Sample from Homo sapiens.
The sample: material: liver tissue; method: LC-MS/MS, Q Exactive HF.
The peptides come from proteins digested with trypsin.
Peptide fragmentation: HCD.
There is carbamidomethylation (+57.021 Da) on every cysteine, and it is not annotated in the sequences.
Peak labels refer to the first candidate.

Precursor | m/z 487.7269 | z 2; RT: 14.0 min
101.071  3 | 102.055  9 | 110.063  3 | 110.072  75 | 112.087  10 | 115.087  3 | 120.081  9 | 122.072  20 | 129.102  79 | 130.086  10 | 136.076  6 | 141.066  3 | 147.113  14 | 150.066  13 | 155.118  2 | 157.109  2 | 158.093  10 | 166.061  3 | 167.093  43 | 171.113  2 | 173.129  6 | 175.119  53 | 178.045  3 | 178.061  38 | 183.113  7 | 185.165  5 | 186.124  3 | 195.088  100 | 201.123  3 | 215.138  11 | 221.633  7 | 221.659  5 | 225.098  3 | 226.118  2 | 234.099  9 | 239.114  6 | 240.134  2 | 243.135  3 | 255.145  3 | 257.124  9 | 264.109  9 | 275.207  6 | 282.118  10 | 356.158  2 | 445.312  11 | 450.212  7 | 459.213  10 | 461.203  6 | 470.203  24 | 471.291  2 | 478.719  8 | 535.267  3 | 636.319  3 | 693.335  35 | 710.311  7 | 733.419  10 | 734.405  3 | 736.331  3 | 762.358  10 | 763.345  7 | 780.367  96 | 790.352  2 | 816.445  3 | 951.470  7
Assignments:
175.119 y1
535.267 y4
636.319 y5
693.335 y6
780.367 y7
459.213 y8^2+
195.088 b2
282.118 b3
157.109 y1-H2O
158.093 y1-NH3
762.358 y7-H2O
763.345 y7-NH3
450.212 y8-H2O^2+
264.109 b3-H2O
167.093 a2
478.719 p-H2O^2+
173.129 internal SL-CO
183.113 internal SL-H2O
201.123 internal SL
225.098 internal HS
110.072 immonium H
112.087 immonium R-NH3
Peptide: GHSGTCSLR, very high, 99%
PTMs: only the fixed ones
Precursor mass error: -0.7 ppm
Intensity explained: 58%
Cleavages seen: 6 of 8
From protein: Protein cordon-bleu (COBL, O75128)
Residues: 1159-1167
Taxon: Homo sapiens
Order not fixed by the main ion series: C6-L8